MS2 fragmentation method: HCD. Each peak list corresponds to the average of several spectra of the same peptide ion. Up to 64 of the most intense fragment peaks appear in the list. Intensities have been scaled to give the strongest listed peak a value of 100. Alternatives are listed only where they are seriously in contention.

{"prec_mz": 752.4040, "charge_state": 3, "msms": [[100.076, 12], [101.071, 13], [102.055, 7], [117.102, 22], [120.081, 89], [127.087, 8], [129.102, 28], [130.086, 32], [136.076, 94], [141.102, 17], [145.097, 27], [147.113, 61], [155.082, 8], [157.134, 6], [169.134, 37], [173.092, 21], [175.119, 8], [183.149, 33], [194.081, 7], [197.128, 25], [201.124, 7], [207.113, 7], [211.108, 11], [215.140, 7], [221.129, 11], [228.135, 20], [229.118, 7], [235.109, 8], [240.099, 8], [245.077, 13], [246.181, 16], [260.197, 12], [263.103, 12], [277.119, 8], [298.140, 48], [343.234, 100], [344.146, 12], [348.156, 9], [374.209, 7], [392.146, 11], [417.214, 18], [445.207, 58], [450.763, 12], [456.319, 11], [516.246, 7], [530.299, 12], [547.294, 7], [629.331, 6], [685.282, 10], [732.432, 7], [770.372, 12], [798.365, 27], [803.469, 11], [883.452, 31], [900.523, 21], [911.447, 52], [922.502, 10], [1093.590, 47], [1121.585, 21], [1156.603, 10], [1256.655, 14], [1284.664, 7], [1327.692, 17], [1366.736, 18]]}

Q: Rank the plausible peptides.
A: ATFDEVILPIYAPAEFIPVK + a sodium ion in place of a proton (+21.982 Da) (site open) 99%

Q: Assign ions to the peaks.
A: 102.055 -> immonium E | 120.081 -> immonium F | 129.102 -> y1-H2O | 130.086 -> y1-NH3 | 136.076 -> immonium Y | 145.097 -> a2 | 147.113 -> y1 | 155.082 -> b2-H2O | 169.134 -> int(PV-CO) | 173.092 -> b2 | 197.128 -> int(PV) | 207.113 -> int(YA-CO) | 235.109 -> int(YA) | 246.181 -> y2 | 263.103 -> int(FD) | 277.119 -> int(EF) | 298.140 -> int(PAE) | 343.234 -> y3 | 348.156 -> int(AEF) | 374.209 -> int(PIY) | 445.207 -> int(PAEF) | 450.763 -> y8++ | 456.319 -> y4 | 685.282 -> b6 | 732.432 -> y6 | 770.372 -> a7 | 798.365 -> b7 | 803.469 -> y7 | 883.452 -> a8 | 900.523 -> y8 | 911.447 -> b8 | 1093.590 -> a10 | 1121.585 -> b10

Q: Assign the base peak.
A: m/z 343.234 = y3; the last 3 residues (PVK), charge 1+.